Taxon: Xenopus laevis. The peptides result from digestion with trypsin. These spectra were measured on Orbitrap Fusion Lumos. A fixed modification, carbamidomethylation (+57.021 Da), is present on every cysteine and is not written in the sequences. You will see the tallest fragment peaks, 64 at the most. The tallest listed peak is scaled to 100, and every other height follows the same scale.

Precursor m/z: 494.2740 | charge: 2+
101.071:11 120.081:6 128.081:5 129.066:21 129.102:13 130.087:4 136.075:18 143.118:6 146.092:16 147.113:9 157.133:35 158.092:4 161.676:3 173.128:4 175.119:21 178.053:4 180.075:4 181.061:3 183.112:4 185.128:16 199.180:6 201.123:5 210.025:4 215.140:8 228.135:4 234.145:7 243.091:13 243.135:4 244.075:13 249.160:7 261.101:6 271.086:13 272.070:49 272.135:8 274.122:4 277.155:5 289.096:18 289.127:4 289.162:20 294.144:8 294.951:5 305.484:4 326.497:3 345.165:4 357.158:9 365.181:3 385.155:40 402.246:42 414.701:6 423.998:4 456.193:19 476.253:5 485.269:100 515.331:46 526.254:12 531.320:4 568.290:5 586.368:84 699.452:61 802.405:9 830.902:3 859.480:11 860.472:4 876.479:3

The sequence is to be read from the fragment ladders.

The precursor appears at m/z 494.2740 with charge 2+; its neutral mass is 986.533 Da.

From a start of water plus a proton (19.018), the y ions read from the C-terminal end:
y1 175.119: +156.101 = R
y2 289.162: +114.043 = N
y3 402.246: +113.084 = L/I
y4 515.331: +113.085 = L/I
y5 586.368: +71.037 = A
y6 699.452: +113.084 = L/I
y7 859.480: +160.028 = C(+57.02)
From the final y ion to the whole peptide (MH+): 128.06 = Q

Record: peptide QCLALLNR, matched; mass 986.533 Da, calculated. The ladders do not distinguish L from I.

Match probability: 99%
Peak annotations: a1 101.071 | int LA-CO 157.133 | y1-NH3 158.092 | y1 175.119 | int LA 185.128 | int LN 228.135 | a2 261.101 | b2-H2O 271.086 | b2-NH3 272.070 | y2-NH3 272.135 | int CL 274.122 | b2 289.096 | y2 289.162 | b3-NH3 385.155 | y3 402.246 | b4-NH3 456.193 | parent-H2O++ 485.269 | y4 515.331 | b5-H2O 568.290 | y5 586.368 | y6 699.452 | y7 859.480